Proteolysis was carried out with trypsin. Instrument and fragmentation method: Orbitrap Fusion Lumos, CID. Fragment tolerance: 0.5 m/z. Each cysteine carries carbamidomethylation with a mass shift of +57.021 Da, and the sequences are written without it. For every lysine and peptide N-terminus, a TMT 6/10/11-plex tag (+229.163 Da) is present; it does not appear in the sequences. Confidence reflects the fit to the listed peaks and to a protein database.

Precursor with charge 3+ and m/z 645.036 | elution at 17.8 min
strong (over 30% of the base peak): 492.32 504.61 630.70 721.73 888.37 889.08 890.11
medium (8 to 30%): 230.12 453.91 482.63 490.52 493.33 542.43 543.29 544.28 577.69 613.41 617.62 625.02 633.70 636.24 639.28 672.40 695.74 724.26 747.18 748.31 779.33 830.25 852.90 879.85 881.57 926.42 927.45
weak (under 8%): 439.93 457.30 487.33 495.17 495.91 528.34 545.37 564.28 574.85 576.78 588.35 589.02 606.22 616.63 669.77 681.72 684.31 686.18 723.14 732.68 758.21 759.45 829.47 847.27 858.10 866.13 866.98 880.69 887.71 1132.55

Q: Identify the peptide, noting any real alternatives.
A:
* FDGKTPATLGPNTR (prob. 99%)

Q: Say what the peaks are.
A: 453.91 (b4++), 487.33 (y4), 492.32 (b2), 493.33 (b2 M+1), 504.61 (b5++), 588.35 (b7++), 695.74 (b9++), 721.73 (y12++), 724.26 (b10++), 779.33 (y13++), 879.85 (b13++), 926.42 (y9)